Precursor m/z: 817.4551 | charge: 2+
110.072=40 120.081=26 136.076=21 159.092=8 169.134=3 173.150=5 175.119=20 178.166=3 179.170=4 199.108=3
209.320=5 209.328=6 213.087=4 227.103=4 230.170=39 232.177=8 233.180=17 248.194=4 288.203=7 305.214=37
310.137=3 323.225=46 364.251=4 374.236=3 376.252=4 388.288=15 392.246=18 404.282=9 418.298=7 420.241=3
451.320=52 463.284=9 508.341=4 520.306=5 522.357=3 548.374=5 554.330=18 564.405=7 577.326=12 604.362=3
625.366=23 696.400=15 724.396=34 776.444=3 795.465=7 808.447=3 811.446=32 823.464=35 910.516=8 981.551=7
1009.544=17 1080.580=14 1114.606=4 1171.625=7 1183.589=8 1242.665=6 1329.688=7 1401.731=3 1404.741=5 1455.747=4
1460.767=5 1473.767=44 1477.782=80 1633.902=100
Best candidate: [TMTpro]-SAGGFVWACK[TMTpro] (99%)
PTMs: a TMTpro tag on the N-terminus and a TMTpro tag on K10 | Elemental formula: C63[13C]14H118N14[15N]4O18S | Monoisotopic mass: 1632.8943 Da | Intensity explained: 53%
Peak assignments:
  120.081 imm. F
  159.092 imm. W
  305.214 intact tag
  364.251 a1
  392.246 b1
  451.320 y1
  463.284 b2
  520.306 b3
  554.330 y2
  577.326 b4
  625.366 y3
  696.400 a5
  724.396 b5
  795.465 a6
  808.447 p-H2O 2+
  811.446 y4
  823.464 b6
  910.516 y5
  981.551 a7
  1009.544 b7
  1080.580 b8
  1114.606 y7
  1171.625 y8
  1183.589 b9
  1242.665 y9
  1633.902 p

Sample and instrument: Sample: Python bivittatus. Sample conditions: material: heart ventricle tissue; mixed: pooled feeding timepoints (TMT multiplex). Enzymatic digestion was performed using trypsin. The data come from Q Exactive HF-X. Multiply charged fragments may be listed at their singly charged m/z, since the data were charge-deconvoluted.